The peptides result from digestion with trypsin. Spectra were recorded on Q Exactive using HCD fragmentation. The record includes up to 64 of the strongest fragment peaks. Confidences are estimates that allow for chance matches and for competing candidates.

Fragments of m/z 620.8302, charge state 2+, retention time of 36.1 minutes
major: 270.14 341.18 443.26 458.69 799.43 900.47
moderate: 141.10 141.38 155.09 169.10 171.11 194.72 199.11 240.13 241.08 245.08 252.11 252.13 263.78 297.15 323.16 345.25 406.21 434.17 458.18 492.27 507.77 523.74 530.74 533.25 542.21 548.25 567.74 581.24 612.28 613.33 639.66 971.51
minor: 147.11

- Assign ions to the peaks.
  147.11: y1, 443.26: y4, 799.43: y8, 900.47: y9, 971.51: y10, 199.11: b2, 270.14: b3, 341.18: b4, 613.33: y6-H2O, 252.13: b3-H2O, 171.11: a2, 141.10: internal-PA-CO, 169.10: internal-PA, 240.13: internal-PAA, 297.15: internal-PAQ

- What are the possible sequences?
  TPAATPASTPAQK
Conf.: 0.99

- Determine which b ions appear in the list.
  b2, b3 and b4.

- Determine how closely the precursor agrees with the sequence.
  m/z (calc) = 620.8302; error = -0.1 ppm.

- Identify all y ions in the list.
  y1, y4, y8, y9 and y10.